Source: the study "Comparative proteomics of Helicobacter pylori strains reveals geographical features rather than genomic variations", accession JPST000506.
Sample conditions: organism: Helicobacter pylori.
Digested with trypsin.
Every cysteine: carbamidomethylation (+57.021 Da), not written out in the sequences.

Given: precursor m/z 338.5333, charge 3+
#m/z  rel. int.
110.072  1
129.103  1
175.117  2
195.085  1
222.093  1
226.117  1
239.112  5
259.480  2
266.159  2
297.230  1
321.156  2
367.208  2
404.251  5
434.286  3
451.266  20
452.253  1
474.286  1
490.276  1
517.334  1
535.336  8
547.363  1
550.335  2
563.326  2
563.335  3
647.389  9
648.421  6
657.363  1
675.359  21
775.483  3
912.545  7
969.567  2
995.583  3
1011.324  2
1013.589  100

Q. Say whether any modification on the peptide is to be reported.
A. No modifications to list.

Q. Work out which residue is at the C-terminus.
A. R = arginine.

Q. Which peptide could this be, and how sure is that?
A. THKPVIYR, firm, 99%

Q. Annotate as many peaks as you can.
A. [(1013.59, "parent"), (451.27, "y3"), (647.39, "y5"), (535.34, "a5"), (912.55, "y7"), (239.11, "b2"), (775.48, "y6"), (321.16, "y2-NH3"), (367.21, "b3"), (550.34, "y4"), (563.33, "b5"), (175.12, "y1"), (110.07, "imm. H")]

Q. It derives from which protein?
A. Isoleucine--tRNA ligase (ileS, P56456, Helicobacter pylori), residues 404 to 411.

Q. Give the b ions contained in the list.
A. b2, b3 and b5.

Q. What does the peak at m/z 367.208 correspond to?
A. Peak m/z 367.208 -> b3: the first 3 residues (THK), charge 1+.

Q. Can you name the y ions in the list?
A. y1, y3, y4, y5, y6 and y7.